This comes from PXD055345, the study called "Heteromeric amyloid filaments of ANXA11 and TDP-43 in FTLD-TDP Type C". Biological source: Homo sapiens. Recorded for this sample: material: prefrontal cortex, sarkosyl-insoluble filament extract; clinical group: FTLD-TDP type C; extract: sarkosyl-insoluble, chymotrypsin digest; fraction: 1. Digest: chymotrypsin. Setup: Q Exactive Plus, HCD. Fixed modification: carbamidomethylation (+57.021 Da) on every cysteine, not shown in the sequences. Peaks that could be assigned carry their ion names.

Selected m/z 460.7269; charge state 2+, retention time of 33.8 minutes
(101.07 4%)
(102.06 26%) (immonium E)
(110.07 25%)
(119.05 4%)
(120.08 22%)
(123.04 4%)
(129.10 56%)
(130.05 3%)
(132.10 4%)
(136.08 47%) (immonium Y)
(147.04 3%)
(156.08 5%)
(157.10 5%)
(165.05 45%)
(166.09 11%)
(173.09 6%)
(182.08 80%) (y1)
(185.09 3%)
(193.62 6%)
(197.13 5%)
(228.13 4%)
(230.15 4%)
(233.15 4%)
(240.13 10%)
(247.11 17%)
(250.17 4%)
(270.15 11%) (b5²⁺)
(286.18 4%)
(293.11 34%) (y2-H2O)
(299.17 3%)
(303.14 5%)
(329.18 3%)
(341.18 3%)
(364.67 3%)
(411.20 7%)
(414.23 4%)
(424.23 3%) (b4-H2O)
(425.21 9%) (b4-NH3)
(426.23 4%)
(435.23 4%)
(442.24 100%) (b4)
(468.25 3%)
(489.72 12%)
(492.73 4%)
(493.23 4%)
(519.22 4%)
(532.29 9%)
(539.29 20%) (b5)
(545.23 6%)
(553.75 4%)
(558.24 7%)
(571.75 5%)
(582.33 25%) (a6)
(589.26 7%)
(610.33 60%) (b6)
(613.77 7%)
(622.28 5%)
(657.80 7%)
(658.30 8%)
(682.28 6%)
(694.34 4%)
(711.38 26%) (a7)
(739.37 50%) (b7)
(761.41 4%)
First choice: RLGDPAEY
Probability: 98%
Modifications: none
Chemical formula: C40H61N11O14
Theoretical neutral mass: 919.4399 Da
Error: -0.8 ppm
Intensity explained: 55%
Cleavages seen: 4 of 7
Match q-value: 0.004
Peptide ends: one end was not made by the enzyme